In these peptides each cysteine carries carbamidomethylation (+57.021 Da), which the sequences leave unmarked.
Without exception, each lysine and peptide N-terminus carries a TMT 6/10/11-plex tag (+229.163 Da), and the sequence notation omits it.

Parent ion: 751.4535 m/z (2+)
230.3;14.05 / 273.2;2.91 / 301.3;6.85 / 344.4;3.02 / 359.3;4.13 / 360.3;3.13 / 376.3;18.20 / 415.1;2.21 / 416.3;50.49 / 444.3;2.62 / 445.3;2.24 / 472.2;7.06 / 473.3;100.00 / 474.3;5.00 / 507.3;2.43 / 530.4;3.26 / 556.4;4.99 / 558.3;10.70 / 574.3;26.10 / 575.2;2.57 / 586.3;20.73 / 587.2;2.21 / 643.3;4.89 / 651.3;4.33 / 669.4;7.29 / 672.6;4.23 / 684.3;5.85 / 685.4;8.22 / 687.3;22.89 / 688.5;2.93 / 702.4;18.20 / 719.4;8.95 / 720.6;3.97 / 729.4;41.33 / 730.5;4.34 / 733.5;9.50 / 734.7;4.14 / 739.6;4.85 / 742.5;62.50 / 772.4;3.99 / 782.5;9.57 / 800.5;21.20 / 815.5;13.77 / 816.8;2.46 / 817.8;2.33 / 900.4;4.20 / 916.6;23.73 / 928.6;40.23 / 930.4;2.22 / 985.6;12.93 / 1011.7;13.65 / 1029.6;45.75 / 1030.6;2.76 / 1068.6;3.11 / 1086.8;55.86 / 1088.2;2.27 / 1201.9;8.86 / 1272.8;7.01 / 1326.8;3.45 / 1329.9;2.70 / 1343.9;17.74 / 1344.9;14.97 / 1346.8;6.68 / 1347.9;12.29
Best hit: ADGLTLQTPK, 0.99
Modified residues: only the fixed ones
Calculated monoisotopic mass: 1500.8917 Da
Intensity explained: 73%
Backbone bonds with an ion: 8 of 9
Protein match: ATP-binding cassette sub-family D member 3 (PAPYR_2517, A0ABQ8UTL4)
Residues whose order the peaks leave open: T8-P9
What each peak is: 273.2 -> a1, 301.3 -> b1, 359.3 -> y1-NH3, 376.3 -> y1, 416.3 -> b2, 473.3 -> y2 or b3, 556.4 -> y3-H2O, 558.3 -> a4, 574.3 -> y3, 575.2 -> y3 13C, 586.3 -> b4, 587.2 -> b4 13C, 669.4 -> b5-H2O, 684.3 -> y4-H2O, 685.4 -> y4-NH3, 687.3 -> b5, 688.5 -> b5 13C, 702.4 -> y4, 742.5 -> precursor-H2O^2, 772.4 -> a6, 782.5 -> b6-H2O, 800.5 -> b6, 815.5 -> y5, 916.6 -> y6, 928.6 -> b7, 1011.7 -> b8-H2O or y7-H2O, 1029.6 -> y7, 1030.6 -> y7 13C, 1068.6 -> y8-H2O, 1086.8 -> y8, 1201.9 -> y9

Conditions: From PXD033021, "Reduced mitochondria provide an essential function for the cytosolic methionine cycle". The sample was obtained from Paratrimastix pyriformis. Conditions of this sample: material: cells; tmt channels: differential centrifugation subcellular fractions (LOPIT). The digest was prepared with trypsin. Instrument used: Orbitrap Fusion. Fragmentation used: CID. Fragment masses are of low resolution, good to about 0.5 m/z.